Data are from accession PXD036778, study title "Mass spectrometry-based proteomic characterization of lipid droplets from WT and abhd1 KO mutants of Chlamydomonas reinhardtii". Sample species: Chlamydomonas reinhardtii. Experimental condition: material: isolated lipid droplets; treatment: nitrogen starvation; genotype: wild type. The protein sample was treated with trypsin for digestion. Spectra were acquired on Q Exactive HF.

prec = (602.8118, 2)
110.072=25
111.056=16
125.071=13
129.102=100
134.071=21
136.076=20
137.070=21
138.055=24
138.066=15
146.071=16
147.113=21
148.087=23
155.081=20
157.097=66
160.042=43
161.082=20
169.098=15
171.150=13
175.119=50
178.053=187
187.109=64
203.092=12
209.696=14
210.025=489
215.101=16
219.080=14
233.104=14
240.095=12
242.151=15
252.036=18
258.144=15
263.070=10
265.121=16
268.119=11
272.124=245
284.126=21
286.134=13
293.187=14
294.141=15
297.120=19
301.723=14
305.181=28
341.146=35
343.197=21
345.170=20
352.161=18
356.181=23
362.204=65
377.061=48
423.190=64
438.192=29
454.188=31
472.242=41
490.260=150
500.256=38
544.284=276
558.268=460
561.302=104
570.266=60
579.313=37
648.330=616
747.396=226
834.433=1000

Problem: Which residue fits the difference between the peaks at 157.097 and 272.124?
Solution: The difference is 115.027, which corresponds to aspartate (D), residue mass 115.027.

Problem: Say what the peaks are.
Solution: 147.113: y1 | 305.181: y3 | 362.204: y4 | 490.260: y6 | 561.302: y7 | 648.330: y8 | 747.396: y9 | 834.433: y10 | 157.097: b2 | 272.124: b3 | 129.102: a2 | 169.098: VS-H2O internal | 187.109: VS internal | 215.101: VD internal | 258.144: VSA internal

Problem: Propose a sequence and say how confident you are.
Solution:
#1 GVDVSVSAGAGSAK (confidence 0.99)

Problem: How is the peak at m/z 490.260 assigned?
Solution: The ion observed at m/z 490.260 is y6. It represents the last 6 residues (GAGSAK), charge 1+.

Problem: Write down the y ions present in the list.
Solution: y1, y3, y4, y6, y7, y8, y9 and y10.

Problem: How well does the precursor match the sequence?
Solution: Since the calculated m/z is 602.8120, the error works out to -0.4 ppm.